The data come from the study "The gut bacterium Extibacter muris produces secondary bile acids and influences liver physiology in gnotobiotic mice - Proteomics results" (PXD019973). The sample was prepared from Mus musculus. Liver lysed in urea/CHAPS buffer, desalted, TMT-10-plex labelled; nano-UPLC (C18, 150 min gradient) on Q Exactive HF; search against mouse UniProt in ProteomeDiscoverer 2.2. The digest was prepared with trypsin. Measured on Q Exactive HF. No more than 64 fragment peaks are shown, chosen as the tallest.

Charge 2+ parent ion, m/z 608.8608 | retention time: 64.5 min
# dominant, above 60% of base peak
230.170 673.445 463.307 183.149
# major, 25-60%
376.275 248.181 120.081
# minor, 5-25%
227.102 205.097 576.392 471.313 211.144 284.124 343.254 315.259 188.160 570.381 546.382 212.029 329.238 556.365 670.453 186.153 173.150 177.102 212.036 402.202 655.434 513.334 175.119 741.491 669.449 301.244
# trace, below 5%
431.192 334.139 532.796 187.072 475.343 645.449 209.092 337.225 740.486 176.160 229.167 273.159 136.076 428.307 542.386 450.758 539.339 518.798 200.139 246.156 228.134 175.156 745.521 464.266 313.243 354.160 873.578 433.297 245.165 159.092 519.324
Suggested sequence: FGEPIPISK[TMT6plex] - very high
Mods: a TMT 6/10/11-plex tag on K9
Formula: C55[13C]4H94N11[15N]O15
Explained intensity: 51%
Bond coverage: 7 of 8
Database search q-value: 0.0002
From protein: Fumarylacetoacetase (Fah, P35505)
Species: Mus musculus
Neutral mass: 1215.707 Da
Assigned peaks: 230.170 [intact tag], 673.445 [y4], 463.307 [y2], 376.275 [y1], 120.081 [F immonium], 205.097 [b2], 576.392 [y3], 284.124 [internal GEP], 177.102 [a2], 655.434 [y4-H2O], 431.192 [b4], 334.139 [b3], 337.225 [y4^2]